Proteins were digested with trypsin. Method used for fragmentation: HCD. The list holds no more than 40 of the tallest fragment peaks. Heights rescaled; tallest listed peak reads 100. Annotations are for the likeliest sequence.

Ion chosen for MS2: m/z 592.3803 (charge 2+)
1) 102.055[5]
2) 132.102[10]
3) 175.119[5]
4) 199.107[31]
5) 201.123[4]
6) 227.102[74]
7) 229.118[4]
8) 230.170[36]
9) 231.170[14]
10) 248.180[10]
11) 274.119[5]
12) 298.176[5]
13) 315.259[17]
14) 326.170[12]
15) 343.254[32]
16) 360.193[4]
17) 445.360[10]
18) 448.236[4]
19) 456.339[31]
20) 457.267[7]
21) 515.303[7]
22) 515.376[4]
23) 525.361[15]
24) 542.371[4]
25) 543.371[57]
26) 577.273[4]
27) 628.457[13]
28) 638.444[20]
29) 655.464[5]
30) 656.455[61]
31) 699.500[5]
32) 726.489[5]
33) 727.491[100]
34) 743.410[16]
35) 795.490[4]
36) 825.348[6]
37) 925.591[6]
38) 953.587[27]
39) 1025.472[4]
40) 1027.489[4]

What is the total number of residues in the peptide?
9 residues.

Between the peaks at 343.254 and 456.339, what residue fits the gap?
That is a gap of 113.085, so it matches leucine or isoleucine (L/I) (residue mass 113.084).

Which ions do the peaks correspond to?
132.102 → y(1)
231.170 → y(2)
457.267 → y(4)
343.254 → b(1)
456.339 → b(2)
543.371 → b(3)
656.455 → b(4)
727.491 → b(5)
953.587 → b(7)
525.361 → b(3)-H2O
638.444 → b(4)-H2O
315.259 → a(1)
515.376 → a(3)
628.457 → a(4)
699.500 → a(5)
925.591 → a(7)
199.107 → PE-CO internal
201.123 → IS internal
227.102 → PE internal
229.118 → EV internal
326.170 → PEV internal
102.055 → imm. E
230.170 → tag ion

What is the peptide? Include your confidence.
- (+229.16)-IISLAPEVL (prob. 99%)